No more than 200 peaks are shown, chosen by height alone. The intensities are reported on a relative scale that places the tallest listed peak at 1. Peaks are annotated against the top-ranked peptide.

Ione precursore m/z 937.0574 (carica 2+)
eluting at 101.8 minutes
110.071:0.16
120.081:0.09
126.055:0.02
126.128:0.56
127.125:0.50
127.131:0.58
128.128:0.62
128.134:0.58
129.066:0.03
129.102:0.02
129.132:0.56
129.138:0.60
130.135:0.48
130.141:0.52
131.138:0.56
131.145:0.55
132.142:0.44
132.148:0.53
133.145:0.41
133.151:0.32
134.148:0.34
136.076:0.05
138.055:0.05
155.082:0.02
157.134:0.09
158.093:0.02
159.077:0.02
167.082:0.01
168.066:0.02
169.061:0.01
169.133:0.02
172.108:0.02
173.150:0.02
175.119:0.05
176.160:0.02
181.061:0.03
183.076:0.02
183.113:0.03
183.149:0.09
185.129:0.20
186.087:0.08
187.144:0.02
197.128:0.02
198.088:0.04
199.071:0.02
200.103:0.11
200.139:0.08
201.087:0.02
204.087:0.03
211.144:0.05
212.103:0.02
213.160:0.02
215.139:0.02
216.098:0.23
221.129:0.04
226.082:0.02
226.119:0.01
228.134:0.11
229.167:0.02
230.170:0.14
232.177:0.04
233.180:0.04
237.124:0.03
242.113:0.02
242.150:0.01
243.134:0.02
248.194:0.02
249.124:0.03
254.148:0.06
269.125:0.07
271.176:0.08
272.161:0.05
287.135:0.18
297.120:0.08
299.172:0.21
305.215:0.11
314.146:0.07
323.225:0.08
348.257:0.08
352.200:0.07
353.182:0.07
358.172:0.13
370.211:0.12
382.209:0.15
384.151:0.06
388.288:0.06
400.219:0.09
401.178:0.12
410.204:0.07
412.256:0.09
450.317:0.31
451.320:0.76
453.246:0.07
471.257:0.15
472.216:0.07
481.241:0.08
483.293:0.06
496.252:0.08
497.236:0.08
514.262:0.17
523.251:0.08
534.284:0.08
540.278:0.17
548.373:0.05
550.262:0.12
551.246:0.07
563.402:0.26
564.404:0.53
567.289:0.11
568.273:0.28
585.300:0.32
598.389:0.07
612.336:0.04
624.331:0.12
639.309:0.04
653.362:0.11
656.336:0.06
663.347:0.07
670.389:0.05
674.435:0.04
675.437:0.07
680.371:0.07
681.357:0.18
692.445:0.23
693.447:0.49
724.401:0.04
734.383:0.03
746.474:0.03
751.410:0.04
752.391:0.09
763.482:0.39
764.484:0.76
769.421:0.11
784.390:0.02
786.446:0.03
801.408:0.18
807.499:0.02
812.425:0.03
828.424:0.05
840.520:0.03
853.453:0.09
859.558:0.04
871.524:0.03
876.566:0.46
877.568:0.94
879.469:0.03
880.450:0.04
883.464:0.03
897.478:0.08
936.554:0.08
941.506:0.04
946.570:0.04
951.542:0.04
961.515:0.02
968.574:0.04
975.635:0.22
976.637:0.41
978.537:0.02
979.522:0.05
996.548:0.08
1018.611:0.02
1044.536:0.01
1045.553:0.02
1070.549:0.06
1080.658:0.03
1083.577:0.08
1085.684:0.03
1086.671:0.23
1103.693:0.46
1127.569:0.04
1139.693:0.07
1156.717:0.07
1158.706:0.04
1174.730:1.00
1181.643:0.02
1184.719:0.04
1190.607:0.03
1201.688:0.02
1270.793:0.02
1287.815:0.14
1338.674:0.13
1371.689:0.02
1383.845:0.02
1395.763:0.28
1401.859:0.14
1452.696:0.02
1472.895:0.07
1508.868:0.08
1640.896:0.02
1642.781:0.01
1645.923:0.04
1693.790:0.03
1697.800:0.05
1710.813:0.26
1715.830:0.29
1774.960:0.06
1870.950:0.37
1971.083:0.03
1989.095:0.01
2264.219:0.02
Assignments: 451.320 is y1, 564.404 is y2, 693.447 is y3, 764.484 is y4, 877.568 is y5, 976.637 is y6, 185.129 is b2, 272.161 is b3, 400.219 is b4, 471.257 is b5, 585.300 is b6, 769.421 is b8, 897.478 is b9, 996.548 is b10, 675.437 is y3-H2O, 746.474 is y4-H2O, 859.558 is y5-H2O, 1158.706 is y8-NH3, 254.148 is b3-H2O, 382.209 is b4-H2O, 453.246 is b5-H2O, 567.289 is b6-H2O, 568.273 is b6-NH3, 680.371 is b7-H2O, 681.357 is b7-NH3, 751.410 is b8-H2O, 752.391 is b8-NH3, 879.469 is b9-H2O, 880.450 is b9-NH3, 978.537 is b10-H2O, 979.522 is b10-NH3, 157.134 is a2, 269.125 is int(ASQ-H2O), 287.135 is int(ASQ), 299.172 is int(ANI), 314.146 is int(QAN), 358.172 is int(ASQA), 370.211 is int(ANIA), 401.178 is int(SQAN), 412.256 is int(IAQV), 305.215 is intact tag, 126.128 is reporter, 127.125 is reporter, 127.131 is reporter, 128.128 is reporter, 128.134 is reporter, 129.132 is reporter, 129.138 is reporter, 130.135 is reporter, 130.141 is reporter, 131.138 is reporter, 131.145 is reporter, 132.142 is reporter, 132.148 is reporter, 133.145 is reporter, 133.151 is reporter, 134.148 is reporter
Candidate: LASQANIAQVLAELK[+304.2071], 0.99
Monoisotopic mass: 1872.1005 Da
Error: -0.1 ppm
Matched intensity: 58%
Backbone bonds with an ion: 12 of 14
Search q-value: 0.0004
Observed mass: 1872.100 Da
Residues whose order the peaks leave open: L1-A2, I7-A8

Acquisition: Taxon: Rattus norvegicus. Proteolysis was carried out with trypsin. The mass spectrometer was Q Exactive HF.